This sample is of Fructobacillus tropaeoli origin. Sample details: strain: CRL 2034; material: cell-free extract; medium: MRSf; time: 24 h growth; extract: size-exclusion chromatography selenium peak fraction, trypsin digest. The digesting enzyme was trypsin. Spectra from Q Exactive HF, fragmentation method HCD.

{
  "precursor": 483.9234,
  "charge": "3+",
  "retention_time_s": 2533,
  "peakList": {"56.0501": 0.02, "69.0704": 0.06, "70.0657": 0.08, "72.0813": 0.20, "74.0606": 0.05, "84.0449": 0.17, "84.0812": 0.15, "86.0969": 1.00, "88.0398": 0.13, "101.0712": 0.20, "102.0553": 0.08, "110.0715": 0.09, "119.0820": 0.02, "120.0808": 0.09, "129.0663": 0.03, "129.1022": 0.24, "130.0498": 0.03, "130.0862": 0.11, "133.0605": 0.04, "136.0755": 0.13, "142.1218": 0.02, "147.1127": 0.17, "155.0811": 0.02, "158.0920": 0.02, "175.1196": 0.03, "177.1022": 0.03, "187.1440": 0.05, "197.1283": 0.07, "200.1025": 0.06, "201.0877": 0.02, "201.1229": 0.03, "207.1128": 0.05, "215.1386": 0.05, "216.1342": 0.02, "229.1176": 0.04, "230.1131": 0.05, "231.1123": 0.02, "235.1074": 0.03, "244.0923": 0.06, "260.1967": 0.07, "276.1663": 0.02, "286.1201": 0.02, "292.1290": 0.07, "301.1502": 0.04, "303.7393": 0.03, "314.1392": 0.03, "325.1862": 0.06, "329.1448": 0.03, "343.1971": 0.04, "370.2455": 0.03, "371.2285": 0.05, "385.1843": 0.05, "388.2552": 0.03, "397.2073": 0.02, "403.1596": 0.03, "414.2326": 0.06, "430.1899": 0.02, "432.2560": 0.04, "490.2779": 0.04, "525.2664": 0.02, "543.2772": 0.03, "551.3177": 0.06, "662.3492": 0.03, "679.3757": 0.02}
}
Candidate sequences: {"LTQAEIDQYQIK": "99%"}
Precursor mass error: -1.9 ppm
Neutral mass: 1448.748 Da
Order taken from the database: L1-T2, I6-D7
Peak assignments:
147.1127	y1
74.0606	y1^2
260.1967	y2
388.2552	y3
551.3177	y4
276.1663	y4^2
679.3757	y5
215.1386	b2
343.1971	b3
414.2326	b4
543.2772	b5
129.1022	y1-18
130.0862	y1-17
370.2455	y3-18
371.2285	y3-17
662.3492	y5-17
197.1283	b2-18
325.1862	b3-18
397.2073	b4-17
525.2664	b5-18
187.1440	a2
200.1025	internal QA
201.0877	internal AE
201.1229	internal ID-28
229.1176	internal ID
230.1131	internal TQ
244.0923	internal DQ
292.1290	internal QY
301.1502	internal TQA
329.1448	internal QAE
430.1899	internal TQAE
84.0449	imm(E-18)
84.0812	imm(K-17)
86.0969	imm(L/I)
88.0398	imm(D)
101.0712	imm(Q)
102.0553	imm(E)
136.0755	imm(Y)